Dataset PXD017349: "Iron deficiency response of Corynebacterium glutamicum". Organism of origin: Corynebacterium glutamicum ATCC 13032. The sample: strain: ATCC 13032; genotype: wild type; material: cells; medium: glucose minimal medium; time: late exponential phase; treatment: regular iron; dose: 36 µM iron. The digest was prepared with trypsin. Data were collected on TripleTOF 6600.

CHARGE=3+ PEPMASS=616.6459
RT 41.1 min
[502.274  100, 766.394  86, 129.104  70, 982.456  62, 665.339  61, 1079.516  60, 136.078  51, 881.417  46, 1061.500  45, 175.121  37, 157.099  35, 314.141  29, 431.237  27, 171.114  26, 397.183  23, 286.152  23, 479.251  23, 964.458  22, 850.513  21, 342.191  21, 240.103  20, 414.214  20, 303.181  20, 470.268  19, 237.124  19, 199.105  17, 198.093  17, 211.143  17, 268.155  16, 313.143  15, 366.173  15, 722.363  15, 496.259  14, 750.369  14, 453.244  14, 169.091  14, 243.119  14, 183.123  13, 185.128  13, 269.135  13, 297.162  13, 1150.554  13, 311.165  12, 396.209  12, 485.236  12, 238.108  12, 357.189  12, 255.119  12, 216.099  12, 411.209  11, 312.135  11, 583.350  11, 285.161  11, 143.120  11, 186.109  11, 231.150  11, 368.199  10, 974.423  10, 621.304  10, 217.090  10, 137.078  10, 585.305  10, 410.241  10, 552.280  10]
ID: GVVGGQSLAPTDTYAQQR
Probability correct: 0.99
Precursor mass error: -0.8 ppm | Protein: Hypothetical membrane protein (Cgl2198, Q8NNK0) | Position in protein: 77-94 | Protein's organism: Corynebacterium glutamicum | Order taken from the database: G1-V2, V3-S7
What each peak is: 175.121: y1 | 303.181: y2 | 431.237: y3 | 502.274: y4 | 665.339: y5 | 766.394: y6 | 881.417: y7 | 982.456: y8 | 1079.516: y9 | 1150.554: y10 | 157.099: b2 | 585.305: b7 | 286.152: y2-NH3 | 414.214: y3-NH3 | 964.458: y8-H2O | 1061.500: y9-H2O | 129.104: a2 | 185.128: internal LA | 216.099: internal QS | 136.078: immonium Y